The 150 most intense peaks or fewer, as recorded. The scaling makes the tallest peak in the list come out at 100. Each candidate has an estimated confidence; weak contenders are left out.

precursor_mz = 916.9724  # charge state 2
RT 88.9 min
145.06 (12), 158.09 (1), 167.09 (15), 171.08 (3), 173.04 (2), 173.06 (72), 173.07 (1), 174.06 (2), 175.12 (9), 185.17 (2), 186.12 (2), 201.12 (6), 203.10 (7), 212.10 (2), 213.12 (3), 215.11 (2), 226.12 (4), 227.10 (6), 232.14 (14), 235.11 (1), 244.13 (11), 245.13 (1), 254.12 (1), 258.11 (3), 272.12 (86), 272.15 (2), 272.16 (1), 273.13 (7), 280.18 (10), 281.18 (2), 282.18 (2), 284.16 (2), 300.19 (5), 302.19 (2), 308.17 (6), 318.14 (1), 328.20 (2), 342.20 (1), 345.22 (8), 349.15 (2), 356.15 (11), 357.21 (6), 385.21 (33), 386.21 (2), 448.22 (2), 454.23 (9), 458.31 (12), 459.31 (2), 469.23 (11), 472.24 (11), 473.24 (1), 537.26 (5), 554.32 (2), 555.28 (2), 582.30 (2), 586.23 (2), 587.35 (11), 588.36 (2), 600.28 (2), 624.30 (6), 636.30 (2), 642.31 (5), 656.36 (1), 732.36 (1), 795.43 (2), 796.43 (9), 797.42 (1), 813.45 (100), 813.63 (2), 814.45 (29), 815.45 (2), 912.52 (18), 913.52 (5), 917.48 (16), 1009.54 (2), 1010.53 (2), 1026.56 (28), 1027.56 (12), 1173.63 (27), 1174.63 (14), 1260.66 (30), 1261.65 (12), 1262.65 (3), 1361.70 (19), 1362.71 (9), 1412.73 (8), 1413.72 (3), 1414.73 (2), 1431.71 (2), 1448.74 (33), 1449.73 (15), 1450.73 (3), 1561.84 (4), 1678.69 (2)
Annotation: a1 at 145.06 | y1-NH3 at 158.09 | b1 at 173.06 | b1 iso1 at 174.06 | y1 at 175.12 | internal LS at 201.12 | y2-NH3 at 215.11 | internal PE at 227.10 | y2 at 232.14 | internal SF at 235.11 | a2 at 244.13 | b2-H2O at 254.12 | b2 at 272.12 | b2 iso1 at 273.13 | internal VLS-H2O at 282.18 | internal VLS at 300.19 | y3-NH3 at 328.20 | y3 at 345.22 | internal SFN at 349.15 | internal PEE at 356.15 | a3 at 357.21 | b3 at 385.21 | b3 iso1 at 386.21 | internal SFNV at 448.22 | b4-H2O at 454.23 | y4 at 458.31 | y4 iso1 at 459.31 | internal PEEL at 469.23 | b4 at 472.24 | b4 iso1 at 473.24 | b5-H2O at 555.28 | y5 at 587.35 | b6-H2O at 642.31 | y7-H2O at 795.43 | y7-NH3 at 796.43 | y7-NH3 iso1 at 797.42 | y7 at 813.45 | y7 iso1 at 814.45 | y7 iso2 at 815.45 | y8 at 912.52 | y8 iso1 at 913.52 | y9-NH3 at 1009.54 | y9-NH3 iso1 at 1010.53 | y9 at 1026.56 | y9 iso1 at 1027.56 | y10 at 1173.63 | y10 iso1 at 1174.63 | y11 at 1260.66 | y12 at 1361.70 | y12 iso1 at 1362.71 | y13-NH3 at 1431.71 | y13 at 1448.74 | y13 iso1 at 1449.73 | y13 iso2 at 1450.73
Rank 1: [Carbamyl]-EVLSTSFNVPEELLGR, 90%
Modifications: carbamylation on the N-terminus; Formula: C80H129N21O28; Calculated mass: 1831.9316 Da; Mass error: -0.7 ppm; Bond coverage: 14 of 15; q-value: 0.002; Observed mass: 1831.930 Da

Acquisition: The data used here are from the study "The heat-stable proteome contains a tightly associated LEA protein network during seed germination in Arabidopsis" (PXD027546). The origin of the sample is Arabidopsis thaliana. The sample: strain: Col-0; genotype: wild type; extract: heat-stable protein fraction. Peptides were produced with trypsin as the protease. Instrument and fragmentation method: Q Exactive HF, HCD.